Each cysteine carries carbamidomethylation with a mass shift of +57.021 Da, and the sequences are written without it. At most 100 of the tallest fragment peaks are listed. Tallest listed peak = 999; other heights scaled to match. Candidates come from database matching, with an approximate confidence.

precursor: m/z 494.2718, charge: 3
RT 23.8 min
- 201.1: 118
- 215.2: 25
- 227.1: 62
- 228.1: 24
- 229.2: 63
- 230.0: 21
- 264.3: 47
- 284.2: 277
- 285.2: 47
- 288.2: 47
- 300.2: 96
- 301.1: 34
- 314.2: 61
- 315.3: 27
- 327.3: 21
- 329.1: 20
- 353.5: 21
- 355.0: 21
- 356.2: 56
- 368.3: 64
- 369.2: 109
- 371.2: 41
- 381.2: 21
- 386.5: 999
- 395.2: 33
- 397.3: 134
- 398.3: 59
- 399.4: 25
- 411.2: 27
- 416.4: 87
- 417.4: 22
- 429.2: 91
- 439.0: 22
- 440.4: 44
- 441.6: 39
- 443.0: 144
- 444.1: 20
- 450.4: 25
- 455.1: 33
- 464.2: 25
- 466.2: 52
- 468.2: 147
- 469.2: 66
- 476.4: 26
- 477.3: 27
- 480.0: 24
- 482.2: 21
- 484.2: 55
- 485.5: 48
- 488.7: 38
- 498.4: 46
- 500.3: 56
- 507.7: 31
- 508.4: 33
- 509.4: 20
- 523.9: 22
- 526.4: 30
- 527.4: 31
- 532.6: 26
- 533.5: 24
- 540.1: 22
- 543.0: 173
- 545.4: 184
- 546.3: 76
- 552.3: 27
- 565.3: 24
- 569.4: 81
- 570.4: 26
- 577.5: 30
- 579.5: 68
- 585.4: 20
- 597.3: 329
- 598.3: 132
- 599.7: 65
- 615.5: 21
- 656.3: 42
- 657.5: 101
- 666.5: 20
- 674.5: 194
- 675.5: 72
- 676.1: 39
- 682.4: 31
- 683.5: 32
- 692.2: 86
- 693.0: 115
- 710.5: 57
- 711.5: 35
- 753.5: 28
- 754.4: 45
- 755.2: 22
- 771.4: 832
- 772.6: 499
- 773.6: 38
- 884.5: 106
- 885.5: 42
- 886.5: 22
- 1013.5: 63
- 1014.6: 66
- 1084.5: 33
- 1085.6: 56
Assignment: PADLAELPEEKIR
Chance of being right: 99%
Formula: C65H109N17O22
Monoisotopic mass: 1479.7933 Da
Intensity explained: 58%
Bond coverage: 10 of 12
Organism: Caenorhabditis elegans
Residues whose order the peaks leave open: A2-D3, I12-R13
Explained peaks:
y6++: 386.5
y6+: 771.4
y6+ isotope: 772.6
b6+ or b11++: 597.3
b3+: 284.2
y5+: 674.5
y4+: 545.4
y9++: 543.0
b5+: 468.2
y7++: 443.0
b4+: 397.3
a4+: 369.2
y7+: 884.5
y3+: 416.4
y12++: 692.2
y4+ isotope: 546.3
y5+ isotope: 675.5
y8+: 1013.5
y2+: 288.2
y7+ isotope: 885.5
y3+ isotope: 417.4

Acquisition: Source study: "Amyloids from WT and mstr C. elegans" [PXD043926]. Taxon: Caenorhabditis elegans. Experimental condition: strain: N2; genotype: wild type; material: whole worms; time: young adult; extract: amyloid enrichment (water-recovered, NaCl-precipitated insoluble fraction). The proteins had been digested by trypsin. The fragmentation method was HCD, and the measurements were made on Orbitrap Fusion Lumos. The fragment scans are low resolution (about ±0.5 m/z).